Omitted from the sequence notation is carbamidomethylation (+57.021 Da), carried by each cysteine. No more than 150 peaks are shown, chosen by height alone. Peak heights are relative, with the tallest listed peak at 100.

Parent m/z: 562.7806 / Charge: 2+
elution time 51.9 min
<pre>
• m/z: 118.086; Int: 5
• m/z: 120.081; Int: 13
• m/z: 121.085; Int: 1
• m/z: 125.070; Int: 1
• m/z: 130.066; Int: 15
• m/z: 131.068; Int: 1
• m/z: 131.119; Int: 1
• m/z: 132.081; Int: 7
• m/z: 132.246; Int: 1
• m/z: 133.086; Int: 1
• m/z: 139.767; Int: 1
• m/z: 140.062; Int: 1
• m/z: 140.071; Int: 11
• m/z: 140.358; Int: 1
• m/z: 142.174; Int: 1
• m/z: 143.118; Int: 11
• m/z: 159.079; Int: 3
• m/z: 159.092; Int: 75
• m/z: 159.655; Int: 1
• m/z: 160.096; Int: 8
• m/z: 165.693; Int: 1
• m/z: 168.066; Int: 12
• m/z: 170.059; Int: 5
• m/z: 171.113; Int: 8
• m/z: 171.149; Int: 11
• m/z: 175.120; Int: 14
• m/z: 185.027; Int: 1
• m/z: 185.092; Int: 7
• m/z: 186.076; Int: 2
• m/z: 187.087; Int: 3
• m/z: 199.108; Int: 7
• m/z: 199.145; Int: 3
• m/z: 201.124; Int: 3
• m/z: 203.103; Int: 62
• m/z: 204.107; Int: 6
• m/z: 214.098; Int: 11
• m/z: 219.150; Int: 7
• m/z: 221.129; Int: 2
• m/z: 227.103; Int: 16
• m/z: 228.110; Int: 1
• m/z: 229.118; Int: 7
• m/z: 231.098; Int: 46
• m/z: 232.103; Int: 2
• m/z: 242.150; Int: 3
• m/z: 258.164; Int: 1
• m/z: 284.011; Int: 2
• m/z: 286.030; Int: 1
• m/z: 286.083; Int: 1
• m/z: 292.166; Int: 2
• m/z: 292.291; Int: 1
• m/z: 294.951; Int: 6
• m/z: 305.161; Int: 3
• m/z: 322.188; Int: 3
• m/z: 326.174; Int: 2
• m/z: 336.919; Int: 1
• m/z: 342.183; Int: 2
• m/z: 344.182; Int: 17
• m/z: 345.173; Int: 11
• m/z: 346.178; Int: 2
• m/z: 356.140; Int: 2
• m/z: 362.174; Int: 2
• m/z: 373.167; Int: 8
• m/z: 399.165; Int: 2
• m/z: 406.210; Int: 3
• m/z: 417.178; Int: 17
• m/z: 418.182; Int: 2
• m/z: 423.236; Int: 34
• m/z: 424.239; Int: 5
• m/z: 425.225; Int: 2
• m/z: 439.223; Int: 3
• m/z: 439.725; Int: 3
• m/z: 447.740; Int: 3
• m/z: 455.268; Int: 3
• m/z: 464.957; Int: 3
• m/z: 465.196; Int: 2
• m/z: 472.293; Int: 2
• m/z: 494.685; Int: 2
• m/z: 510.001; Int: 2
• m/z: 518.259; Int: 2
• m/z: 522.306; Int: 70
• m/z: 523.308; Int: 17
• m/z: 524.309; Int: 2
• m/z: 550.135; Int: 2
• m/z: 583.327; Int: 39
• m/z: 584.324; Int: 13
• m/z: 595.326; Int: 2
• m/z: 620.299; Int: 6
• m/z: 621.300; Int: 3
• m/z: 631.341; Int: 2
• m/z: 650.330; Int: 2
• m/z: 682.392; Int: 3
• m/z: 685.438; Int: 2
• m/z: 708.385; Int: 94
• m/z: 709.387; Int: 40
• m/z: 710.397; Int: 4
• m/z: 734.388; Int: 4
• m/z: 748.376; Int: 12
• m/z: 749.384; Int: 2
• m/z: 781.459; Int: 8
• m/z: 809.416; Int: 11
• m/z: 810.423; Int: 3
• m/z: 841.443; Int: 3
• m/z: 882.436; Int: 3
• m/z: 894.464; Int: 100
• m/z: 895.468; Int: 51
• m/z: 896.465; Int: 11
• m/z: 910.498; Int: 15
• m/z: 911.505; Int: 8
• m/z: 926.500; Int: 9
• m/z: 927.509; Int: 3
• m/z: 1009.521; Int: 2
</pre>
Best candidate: TEWWVTFR
Probability correct: 99%
Other contenders: none in contention
Mods: none
Theoretical neutral mass: 1123.5451 Da
Source protein: ATPase SWSAP1 (SWSAP1, Q6NVH7)
Residues: 193-200
Species: Homo sapiens
Neutral mass: 1123.547 Da
Labelled peaks:
| m/z | ion |
|---|---|
| 120.081 | immonium F |
| 121.085 | immonium F isotope |
| 159.092 | immonium W |
| 160.096 | immonium W isotope |
| 175.120 | y(1) |
| 201.124 | internal VT |
| 203.103 | a(2) |
| 204.107 | a(2) isotope |
| 231.098 | b(2) |
| 232.103 | b(2) isotope |
| 305.161 | y(2)-NH3 |
| 322.188 | y(2) |
| 345.173 | internal WW-CO |
| 346.178 | internal WW-CO isotope |
| 373.167 | internal WW |
| 399.165 | b(3)-H2O |
| 406.210 | y(3)-NH3 |
| 417.178 | b(3) |
| 418.182 | b(3) isotope |
| 423.236 | y(3) |
| 424.239 | y(3) isotope |
| 439.223 | y(6)-NH3++ |
| 439.725 | y(6)-NH3++ isotope |
| 447.740 | y(6)++ |
| 522.306 | y(4) |
| 523.308 | y(4) isotope |
| 524.309 | y(4) 2nd isotope |
| 708.385 | y(5) |
| 709.387 | y(5) isotope |
| 894.464 | y(6) |
| 895.468 | y(6) isotope |
| 896.465 | y(6) 2nd isotope |

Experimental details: The sample analysed here came from Homo sapiens. The digestion used trypsin. Frag. method: HCD.